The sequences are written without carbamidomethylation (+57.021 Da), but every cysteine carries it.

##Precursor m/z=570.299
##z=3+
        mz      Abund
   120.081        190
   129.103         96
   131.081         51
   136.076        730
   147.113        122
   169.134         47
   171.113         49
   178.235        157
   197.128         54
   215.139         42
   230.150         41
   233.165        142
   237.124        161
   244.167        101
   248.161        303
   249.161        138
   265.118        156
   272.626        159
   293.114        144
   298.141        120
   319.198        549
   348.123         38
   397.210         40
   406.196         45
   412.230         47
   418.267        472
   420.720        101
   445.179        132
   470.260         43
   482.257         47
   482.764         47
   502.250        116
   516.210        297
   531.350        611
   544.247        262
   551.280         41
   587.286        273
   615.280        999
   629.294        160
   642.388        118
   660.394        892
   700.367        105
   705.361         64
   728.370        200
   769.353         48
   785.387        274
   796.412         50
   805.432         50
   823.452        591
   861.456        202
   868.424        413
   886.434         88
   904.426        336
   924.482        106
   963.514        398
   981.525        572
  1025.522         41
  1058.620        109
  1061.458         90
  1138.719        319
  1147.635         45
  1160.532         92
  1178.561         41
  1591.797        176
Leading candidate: VPAEM[+15.9949]ALGTYEIVATK
Probability correct: 98%
Modifications: oxidation on M5 | Formula: C76H125N17O25S | Theoretical neutral mass: 1707.8753 Da | Intensity explained: 79% | Backbone bonds with an ion: 13 of 15 | Source protein: Protein transport protein Sec24C isoform X1 (LOC113498362, A0A7E5W0N1) | Residues: 716-731 | Organism: Trichoplusia ni
Peak identities:
m/z 615.280: b6
m/z 660.394: y6
m/z 136.076: imm(Y)
m/z 531.350: y5
m/z 823.452: y7
m/z 981.525: y9
m/z 319.198: y3
m/z 418.267: y4
m/z 868.424: b9-H2O
m/z 963.514: y9-H2O
m/z 248.161: y2
m/z 516.210: internal-PAEM[+15.9949]A
m/z 785.387: b8
m/z 587.286: a6
m/z 544.247: b5
m/z 728.370: b7
m/z 1591.797: y15-H2O
m/z 237.124: internal-TY-CO
m/z 629.294: internal-PAEM[+15.9949]AL
m/z 265.118: internal-TY
m/z 293.114: internal-YE
m/z 445.179: internal-PAEM[+15.9949]
m/z 147.113: y1
m/z 298.141: internal-PAE
m/z 642.388: y6-H2O
m/z 700.367: a7
m/z 129.103: y1-H2O
m/z 1160.532: b11-H2O
m/z 886.434: b9
m/z 197.128: b2
m/z 796.412: y15-H2O++
m/z 171.113: internal-LG
m/z 169.134: a2
m/z 412.230: y7++
m/z 482.257: y9-H2O++
m/z 1147.635: y11-H2O
m/z 406.196: internal-YEI
m/z 230.150: y2-H2O
m/z 551.280: b6-CH4SO
m/z 397.210: b4
m/z 348.123: internal-AEM[+15.9949]

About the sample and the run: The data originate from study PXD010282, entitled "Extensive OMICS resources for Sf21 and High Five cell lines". The study covers Spodoptera frugiperda and Trichoplusia ni. The sample: strain: High Five; material: cells; extract: tryptic peptides, high pH reversed-phase prefractionated; method: MaxQuant Andromeda peak list, HCD FTMS. The protease used was trypsin. Fragment peaks have been charge-reduced to 1+ wherever their charge could be determined.